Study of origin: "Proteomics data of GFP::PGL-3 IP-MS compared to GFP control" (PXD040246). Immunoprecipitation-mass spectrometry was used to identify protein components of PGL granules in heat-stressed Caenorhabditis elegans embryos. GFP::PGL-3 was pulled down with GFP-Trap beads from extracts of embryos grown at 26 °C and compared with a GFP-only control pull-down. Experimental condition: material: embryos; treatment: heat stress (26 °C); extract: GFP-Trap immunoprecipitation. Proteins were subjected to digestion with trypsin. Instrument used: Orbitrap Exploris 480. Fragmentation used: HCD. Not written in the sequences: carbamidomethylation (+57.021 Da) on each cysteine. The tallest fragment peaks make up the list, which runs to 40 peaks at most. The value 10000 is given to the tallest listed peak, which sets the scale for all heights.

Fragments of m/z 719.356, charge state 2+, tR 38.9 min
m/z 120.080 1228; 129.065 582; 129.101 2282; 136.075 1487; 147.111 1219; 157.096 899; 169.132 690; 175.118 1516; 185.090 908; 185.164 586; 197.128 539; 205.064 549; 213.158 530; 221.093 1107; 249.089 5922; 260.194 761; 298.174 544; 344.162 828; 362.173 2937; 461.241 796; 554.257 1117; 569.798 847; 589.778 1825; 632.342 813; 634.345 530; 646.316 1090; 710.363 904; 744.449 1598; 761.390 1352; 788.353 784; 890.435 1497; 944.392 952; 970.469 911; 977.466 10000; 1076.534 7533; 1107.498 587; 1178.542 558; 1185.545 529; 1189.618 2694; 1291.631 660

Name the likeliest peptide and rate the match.
M[+15.9949]TLVSEECIALR, 99%

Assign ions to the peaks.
{"175.118": "y1", "185.090": "b2-CH4SO", "185.164": "internal LV-CO", "213.158": "internal LV", "221.093": "a2", "249.089": "b2", "298.174": "b3-CH4SO", "344.162": "b3-H2O", "362.173": "b3", "461.241": "b4", "761.390": "y6", "788.353": "b7-H2O", "890.435": "y7", "977.466": "y8", "1076.534": "y9", "1189.618": "y10"}

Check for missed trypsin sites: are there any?
Missed cleavages: none.